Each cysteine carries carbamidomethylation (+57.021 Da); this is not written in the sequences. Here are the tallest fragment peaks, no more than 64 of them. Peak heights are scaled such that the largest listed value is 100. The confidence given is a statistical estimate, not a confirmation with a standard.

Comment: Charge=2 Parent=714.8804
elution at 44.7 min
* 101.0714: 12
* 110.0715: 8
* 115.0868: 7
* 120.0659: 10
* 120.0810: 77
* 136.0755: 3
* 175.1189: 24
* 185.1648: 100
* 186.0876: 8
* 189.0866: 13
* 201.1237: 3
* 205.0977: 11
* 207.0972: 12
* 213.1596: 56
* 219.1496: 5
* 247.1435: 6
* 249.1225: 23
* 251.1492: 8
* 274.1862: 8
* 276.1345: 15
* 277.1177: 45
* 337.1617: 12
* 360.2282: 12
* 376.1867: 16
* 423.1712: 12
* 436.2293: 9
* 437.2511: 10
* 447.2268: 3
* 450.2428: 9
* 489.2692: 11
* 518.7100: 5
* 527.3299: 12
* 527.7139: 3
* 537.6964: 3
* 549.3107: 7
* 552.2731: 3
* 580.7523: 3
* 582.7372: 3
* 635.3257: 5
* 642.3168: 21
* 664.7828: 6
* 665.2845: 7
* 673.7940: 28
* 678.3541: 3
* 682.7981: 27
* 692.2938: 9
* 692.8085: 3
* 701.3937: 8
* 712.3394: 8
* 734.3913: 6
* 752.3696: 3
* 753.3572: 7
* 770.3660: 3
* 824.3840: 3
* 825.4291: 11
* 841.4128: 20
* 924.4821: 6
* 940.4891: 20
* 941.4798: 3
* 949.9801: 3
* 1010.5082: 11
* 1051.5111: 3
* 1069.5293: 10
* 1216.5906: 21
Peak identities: imm(Q) (101.07); imm(H) (110.07); y1 (120.07); imm(F) (120.08); a2 (185.16); int(GQ) (186.09); y2-H2O (189.09); y2 (207.10); b2 (213.16); int(VF-CO) (219.15); int(VF) (247.14); int(FE-CO) (249.12); int(HL) (251.15); int(FE) (277.12); int(AQH) (337.16); b3 (360.23); int(VFE) (376.19); int(VAQH) (436.23); int(AQHL) (450.24); b4 (489.27); y6 (642.32); y7-H2O (752.37); y7-NH3 (753.36); y7 (770.37); y8-NH3 (824.38); y8 (841.41); b8 (924.48); y9 (940.49); y10-H2O (1051.51); y10 (1069.53); y11 (1216.59)
ID: LVFEVAQHLGQST (firm, 99%)
Formula: C64H101N17O20; Precursor mass error: +3.8 ppm; Bond coverage: 9 of 12; Species: Caulobacter vibrioides; Termini: one end was not made by the enzyme

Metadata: organism=Caulobacter vibrioides. Sample details: strain: NA1000 derivative; material: cells; extract: anti-FLAG co-immunoprecipitation after formaldehyde crosslinking. Proteins were cut into peptides with trypsin. Spectra from Q Exactive Plus, fragmentation method HCD.